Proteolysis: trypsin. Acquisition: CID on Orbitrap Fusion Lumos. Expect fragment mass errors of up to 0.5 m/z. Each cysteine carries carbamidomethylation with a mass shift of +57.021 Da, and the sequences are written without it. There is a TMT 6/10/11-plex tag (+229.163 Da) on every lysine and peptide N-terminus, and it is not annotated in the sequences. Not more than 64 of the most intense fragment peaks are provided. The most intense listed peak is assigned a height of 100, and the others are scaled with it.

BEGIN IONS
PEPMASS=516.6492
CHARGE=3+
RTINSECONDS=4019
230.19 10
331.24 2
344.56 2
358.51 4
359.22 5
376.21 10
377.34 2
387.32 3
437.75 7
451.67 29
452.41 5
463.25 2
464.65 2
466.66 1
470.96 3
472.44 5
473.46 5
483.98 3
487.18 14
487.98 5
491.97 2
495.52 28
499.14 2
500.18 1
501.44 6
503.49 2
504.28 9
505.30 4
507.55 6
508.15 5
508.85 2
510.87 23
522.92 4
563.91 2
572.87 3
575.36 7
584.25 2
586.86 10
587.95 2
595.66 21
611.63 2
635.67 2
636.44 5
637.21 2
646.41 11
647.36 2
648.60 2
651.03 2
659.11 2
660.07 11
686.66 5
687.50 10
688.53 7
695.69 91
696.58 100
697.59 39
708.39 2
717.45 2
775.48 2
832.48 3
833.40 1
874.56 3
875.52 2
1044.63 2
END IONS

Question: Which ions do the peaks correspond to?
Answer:
y1 +K: 376.21
y2 +Q: 504.28
y3 +A: 575.36
y4 +A: 646.41
y5 +E: 775.48
y6 +G: 832.48
y7++ +K: 595.66
b3++ +EKG: 387.32
b4++ +E: 451.67
b6 +AA: 1044.63
b6++: 522.92
a1: 331.24
b5++ or y2-NH3: 487.18
prec-H2O+++: 510.87
y1 isotope: 377.34
y2 isotope: 505.30
y4 isotope: 647.36
y6 isotope: 833.40

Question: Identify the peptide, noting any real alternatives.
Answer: EKGEAAQK 0.99

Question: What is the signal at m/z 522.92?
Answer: m/z 522.92 is b6++: the first 6 residues (EKGEAA), charge 2+.

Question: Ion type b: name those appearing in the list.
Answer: b3, b4 and b6.